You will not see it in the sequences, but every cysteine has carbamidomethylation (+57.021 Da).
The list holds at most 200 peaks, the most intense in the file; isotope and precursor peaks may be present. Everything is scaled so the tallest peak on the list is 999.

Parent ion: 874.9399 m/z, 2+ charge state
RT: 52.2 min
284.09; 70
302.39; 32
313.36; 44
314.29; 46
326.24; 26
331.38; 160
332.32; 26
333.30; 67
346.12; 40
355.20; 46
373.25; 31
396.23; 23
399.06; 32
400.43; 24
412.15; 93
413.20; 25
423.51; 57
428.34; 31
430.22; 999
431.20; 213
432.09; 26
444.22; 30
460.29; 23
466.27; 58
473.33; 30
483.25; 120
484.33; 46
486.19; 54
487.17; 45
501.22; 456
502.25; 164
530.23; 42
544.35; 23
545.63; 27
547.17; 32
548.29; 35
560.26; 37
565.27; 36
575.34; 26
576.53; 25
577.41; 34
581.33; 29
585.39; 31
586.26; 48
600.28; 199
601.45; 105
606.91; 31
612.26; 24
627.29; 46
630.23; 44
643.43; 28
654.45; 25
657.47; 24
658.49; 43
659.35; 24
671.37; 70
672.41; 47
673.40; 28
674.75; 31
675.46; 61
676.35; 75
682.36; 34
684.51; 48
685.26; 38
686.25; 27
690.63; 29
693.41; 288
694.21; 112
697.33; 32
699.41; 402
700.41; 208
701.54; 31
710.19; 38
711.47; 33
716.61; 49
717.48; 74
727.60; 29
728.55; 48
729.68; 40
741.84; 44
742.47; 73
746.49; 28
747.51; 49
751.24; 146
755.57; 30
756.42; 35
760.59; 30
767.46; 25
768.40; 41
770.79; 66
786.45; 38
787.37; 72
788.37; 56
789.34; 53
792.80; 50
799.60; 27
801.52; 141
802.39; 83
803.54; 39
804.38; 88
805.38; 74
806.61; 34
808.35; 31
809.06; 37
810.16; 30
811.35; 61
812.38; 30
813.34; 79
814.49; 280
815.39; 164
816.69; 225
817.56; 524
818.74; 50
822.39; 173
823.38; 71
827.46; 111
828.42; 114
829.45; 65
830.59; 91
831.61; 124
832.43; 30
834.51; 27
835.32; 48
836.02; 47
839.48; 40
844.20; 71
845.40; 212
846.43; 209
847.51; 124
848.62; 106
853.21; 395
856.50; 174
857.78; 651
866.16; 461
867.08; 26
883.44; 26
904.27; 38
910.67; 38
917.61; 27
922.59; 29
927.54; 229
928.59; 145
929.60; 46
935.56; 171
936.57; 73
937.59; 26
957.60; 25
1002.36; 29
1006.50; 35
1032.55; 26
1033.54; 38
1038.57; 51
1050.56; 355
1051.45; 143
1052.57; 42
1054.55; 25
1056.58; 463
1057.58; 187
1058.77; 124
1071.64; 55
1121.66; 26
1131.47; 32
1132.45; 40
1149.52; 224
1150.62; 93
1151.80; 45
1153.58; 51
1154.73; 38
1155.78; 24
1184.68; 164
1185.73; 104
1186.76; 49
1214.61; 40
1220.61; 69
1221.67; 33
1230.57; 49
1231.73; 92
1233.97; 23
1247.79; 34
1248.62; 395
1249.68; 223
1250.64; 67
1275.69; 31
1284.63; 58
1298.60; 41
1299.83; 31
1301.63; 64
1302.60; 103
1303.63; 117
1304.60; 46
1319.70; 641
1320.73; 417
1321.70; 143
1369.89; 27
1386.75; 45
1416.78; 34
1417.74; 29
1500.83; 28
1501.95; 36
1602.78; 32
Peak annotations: y_4 430.22; y_5 +A 501.22; y_6 +V 600.28; y_7 +V 699.41; y_8 +D 814.49; y_9 +I 927.54; y_10 +E 1056.58; y_11 +K 1184.68; y_13 +SN[Deamidated] 1386.75; y_14 +N 1500.83; y_15^2 +T 801.52; b_5 565.27; b_6 +K 693.41; b_7 +E 822.39; b_8 +I 935.56; b_9 +D 1050.56; b_10 +V 1149.52; b_11 +V 1248.62; b_12 +A 1319.70; b_13 +P 1416.78; b_15 +GE 1602.78; y_4-H2O 412.15; y_5-H2O 483.25; y_7-NH3 682.36; y_10-H2O 1038.57; b_3-NH3 346.12; b_5-NH3 548.29; b_6-NH3 676.35; b_7-H2O 804.38; b_9-H2O 1032.55; b_11-H2O 1230.57; b_12-H2O 1301.63; b_12-NH3 1302.60; precursor-H2O^2 866.16; y_4 iso1 431.20; y_5 iso1 502.25; y_6 iso1 601.45; b_6 iso1 694.21; y_7 iso1 700.41; y_8 iso1 815.39; b_7 iso1 823.38; y_9 iso1 928.59; b_8 iso1 936.57; b_9 iso1 1051.45; y_10 iso1 1057.58; b_10 iso1 1150.62; y_11 iso1 1185.73; b_11 iso1 1249.68; b_12 iso1 1320.73; b_13 iso1 1417.74
ID: FTNSN[Deamidated]KEIDVVAPGEK (possible, 50%); else FTN[Deamidated]SNKEIDVVAPGEK (unlikely, 35%); else none of these (unlikely, 15%)
Protein: Major intracellular serine protease (HNR31_003402, A0A7V9Z9R1)
Protein positions: 219-234
Taxon: Thermaerobacillus caldiproteolyticus
Neutral mass: 1747.865 Da

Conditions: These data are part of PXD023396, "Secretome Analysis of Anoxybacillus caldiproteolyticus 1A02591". The material is from Thermaerobacillus caldiproteolyticus. Secreted proteases of a thermophilic deep-sea hydrothermal vent bacterium were surveyed to understand its role in organic nitrogen degradation. The strain was grown in casein medium and the culture supernatant proteome was analysed in a single run. Conditions of this sample: strain: 1A02591; material: culture supernatant (secretome); medium: casein medium (0.3% casein, 0.2% yeast extract, artificial seawater, pH 7.5); time: 12 h growth at 55°C; extract: TCA/acetone precipitated proteins, trypsin digest; genome: JAEILW000000000. Protein digestion was performed with trypsin. Which instrument and fragmentation? LTQ Orbitrap Elite and CID. MS2 resolution: low (0.5 m/z tolerance).